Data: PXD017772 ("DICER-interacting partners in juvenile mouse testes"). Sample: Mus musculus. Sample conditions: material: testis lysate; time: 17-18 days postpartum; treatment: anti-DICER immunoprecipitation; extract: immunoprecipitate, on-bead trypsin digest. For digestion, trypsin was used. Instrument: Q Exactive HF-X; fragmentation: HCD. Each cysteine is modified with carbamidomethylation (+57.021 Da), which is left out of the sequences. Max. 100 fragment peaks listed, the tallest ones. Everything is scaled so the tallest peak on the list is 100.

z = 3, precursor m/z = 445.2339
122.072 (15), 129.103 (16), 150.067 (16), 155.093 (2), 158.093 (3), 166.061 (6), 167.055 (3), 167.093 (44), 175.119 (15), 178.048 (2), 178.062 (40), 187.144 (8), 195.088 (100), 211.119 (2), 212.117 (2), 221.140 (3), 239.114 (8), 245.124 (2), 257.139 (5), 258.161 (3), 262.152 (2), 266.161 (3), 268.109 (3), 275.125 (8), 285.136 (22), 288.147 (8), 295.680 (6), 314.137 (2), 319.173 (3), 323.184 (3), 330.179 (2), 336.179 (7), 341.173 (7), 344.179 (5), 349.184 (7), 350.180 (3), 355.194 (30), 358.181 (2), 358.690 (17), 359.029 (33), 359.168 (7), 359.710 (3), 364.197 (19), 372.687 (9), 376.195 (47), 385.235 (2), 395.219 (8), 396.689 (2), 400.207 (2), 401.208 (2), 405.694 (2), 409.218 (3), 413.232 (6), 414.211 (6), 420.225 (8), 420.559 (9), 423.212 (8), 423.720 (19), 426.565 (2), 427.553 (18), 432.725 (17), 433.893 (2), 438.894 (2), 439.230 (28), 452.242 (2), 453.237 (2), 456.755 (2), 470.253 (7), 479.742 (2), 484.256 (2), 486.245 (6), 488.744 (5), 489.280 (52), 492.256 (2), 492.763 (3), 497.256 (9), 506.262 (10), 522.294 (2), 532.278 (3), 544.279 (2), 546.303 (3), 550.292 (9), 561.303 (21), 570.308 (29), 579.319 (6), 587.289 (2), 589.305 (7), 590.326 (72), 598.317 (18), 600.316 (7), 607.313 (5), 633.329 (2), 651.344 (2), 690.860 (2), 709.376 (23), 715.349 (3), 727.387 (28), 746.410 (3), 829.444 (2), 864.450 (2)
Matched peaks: y1-NH3 at 158.09, a2 at 167.09, y1 at 175.12, b2 at 195.09, int HT-CO at 211.12, int HT at 239.11, y2-NH3 at 245.12, int FH-CO at 257.14, y2 at 262.15, int HK at 266.16, int HH at 275.13, int FH at 285.14, y3 at 319.17, b3 at 323.18, y7-H2O++ at 355.19, y4-H2O at 358.18, y4-NH3 at 359.17, y7++ at 364.20, b6++ at 372.69, y4 at 376.20, int HTIG at 409.22, int HKF at 413.23, b7-H2O++ at 414.21, b7++ at 423.21, y8-H2O++ at 423.72, y8++ at 432.73, p-H2O+++ at 439.23, b4-H2O at 452.24, b4 at 470.25, y5 at 489.28, y9-H2O++ at 497.26, y9++ at 506.26, int HKFH at 550.29, y10-H2O++ at 561.30, y10++ at 570.31, a5 at 579.32, b5-H2O at 589.31, y6 at 590.33, b5 at 607.31, y7-H2O at 709.38, y7 at 727.39, y8 at 864.45
Possible identities:
#1 GHKFHHTIGGSR, near certain
Modifications: none
Calculated mass: 1332.6800 Da
Mass error: -0.1 ppm
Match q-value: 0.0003
Protein: Large ribosomal subunit protein eL15 (Rpl15, Q9CZM2)
Species: Mus musculus
Order not shown by the fragments: G1-H2